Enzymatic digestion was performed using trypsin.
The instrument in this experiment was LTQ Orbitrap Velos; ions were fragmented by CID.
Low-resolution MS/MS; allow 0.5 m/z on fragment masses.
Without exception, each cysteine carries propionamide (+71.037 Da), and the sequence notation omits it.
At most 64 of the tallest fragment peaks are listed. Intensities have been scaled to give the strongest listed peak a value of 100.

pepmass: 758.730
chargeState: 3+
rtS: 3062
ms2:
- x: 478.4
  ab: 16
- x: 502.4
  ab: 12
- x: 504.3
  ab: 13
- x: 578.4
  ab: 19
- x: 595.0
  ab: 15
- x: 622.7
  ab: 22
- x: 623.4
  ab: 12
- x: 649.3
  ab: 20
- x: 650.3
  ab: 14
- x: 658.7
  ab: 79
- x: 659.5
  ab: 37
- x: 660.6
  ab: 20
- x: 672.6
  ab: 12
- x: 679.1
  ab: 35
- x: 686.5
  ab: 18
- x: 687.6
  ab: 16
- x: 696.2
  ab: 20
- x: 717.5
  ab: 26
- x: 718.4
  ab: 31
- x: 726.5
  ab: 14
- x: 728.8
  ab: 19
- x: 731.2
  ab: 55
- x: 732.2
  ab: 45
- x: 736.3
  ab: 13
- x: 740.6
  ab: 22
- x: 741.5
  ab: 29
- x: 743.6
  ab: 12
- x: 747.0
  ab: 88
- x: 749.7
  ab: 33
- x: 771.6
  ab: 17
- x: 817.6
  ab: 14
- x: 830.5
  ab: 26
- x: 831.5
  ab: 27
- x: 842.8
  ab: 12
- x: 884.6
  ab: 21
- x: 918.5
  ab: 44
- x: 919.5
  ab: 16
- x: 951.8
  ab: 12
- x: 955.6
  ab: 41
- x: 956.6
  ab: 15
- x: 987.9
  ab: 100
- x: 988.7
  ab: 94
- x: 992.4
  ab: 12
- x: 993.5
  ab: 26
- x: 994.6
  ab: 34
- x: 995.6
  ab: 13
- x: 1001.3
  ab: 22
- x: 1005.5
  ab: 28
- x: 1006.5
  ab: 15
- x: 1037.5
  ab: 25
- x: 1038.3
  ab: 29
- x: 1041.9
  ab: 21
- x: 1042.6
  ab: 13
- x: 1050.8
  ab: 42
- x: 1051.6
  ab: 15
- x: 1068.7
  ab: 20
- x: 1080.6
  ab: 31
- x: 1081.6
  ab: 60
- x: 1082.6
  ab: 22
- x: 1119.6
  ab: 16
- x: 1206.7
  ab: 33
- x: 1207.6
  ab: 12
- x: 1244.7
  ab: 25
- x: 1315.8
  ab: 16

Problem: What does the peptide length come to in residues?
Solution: The peptide is 21 residues long.

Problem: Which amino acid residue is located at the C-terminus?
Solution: The residue is arginine (R).

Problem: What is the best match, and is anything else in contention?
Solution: VTKEDVVLAISNSGETEEVVR
Match confidence: near certain

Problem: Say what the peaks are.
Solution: b9^2 = 478.4, y4 = 502.4, b11^2 = 578.4, b6 = 672.6, b13^2 = 679.1, y13^2 = 696.2, y14-18^2 or a7 = 743.6, b7 = 771.6, b8 = 884.6, y8 = 918.5, y8 13C = 919.5, b18^2 = 951.8, b9 = 955.6, b9 13C = 956.6, b19^2 = 1001.3, y9 = 1005.5, y9 13C = 1006.5, y19^2 = 1037.5, b20^2 = 1050.8, b10 = 1068.7, y10 = 1119.6, y11 = 1206.7, y11 13C = 1207.6

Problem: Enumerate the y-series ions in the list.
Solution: y4, y8, y9, y10, y11, y13 and y19.

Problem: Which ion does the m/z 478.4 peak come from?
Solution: Assignment for m/z 478.4: b9^2, i.e. the first 9 residues (VTKEDVVLA), charge 2+.

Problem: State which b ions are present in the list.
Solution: b6, b7, b8, b9, b10, b11, b13, b18, b19 and b20.